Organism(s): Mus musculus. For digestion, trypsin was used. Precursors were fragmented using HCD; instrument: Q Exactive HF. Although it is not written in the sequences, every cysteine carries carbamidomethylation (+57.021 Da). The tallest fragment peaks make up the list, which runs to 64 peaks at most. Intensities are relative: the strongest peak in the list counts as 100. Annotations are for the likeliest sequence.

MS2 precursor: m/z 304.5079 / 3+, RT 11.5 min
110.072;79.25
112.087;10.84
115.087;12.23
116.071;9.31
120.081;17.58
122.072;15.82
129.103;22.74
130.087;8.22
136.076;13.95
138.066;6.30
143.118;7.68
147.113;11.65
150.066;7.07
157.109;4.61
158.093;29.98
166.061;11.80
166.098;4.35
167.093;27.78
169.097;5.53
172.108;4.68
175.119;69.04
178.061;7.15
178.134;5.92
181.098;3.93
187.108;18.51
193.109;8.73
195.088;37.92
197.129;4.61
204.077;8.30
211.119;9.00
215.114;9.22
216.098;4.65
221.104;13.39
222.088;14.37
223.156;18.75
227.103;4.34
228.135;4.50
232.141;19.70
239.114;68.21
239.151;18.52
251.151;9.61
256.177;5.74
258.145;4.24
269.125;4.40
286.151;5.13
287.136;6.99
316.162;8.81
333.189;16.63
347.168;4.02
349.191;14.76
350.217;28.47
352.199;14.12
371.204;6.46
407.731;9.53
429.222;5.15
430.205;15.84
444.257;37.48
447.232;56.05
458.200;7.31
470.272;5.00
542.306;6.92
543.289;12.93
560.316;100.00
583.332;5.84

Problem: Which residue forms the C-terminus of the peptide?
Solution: R, that is, arginine.

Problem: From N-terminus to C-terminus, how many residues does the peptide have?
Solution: Residue count: 8.

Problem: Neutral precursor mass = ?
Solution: Evaluating 3 × (m/z − 1.00728) gives 910.502 Da.

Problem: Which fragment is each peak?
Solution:
m/z 175.12: y1 +R
m/z 232.14: y2 +G
m/z 333.19: y3 +T
m/z 447.23: y4 +N
m/z 560.32: y5 +I
m/z 349.19: y6++ +H
m/z 352.20: b3 +LTH
m/z 157.11: y1-H2O
m/z 158.09: y1-NH3
m/z 215.11: y2-NH3
m/z 316.16: y3-NH3
m/z 429.22: y4-H2O
m/z 430.21: y4-NH3
m/z 542.31: y5-H2O
m/z 543.29: y5-NH3
m/z 197.13: b2-H2O
m/z 211.12: internal TH-CO
m/z 216.10: internal NT
m/z 221.10: internal TH-H2O
m/z 223.16: internal HI-CO
m/z 228.14: internal IN
m/z 239.11: internal TH
m/z 251.15: internal HI
m/z 110.07: imm H
m/z 112.09: imm R-NH3

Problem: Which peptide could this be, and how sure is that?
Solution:
* LTHINTGR 99%

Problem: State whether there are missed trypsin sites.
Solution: It has none.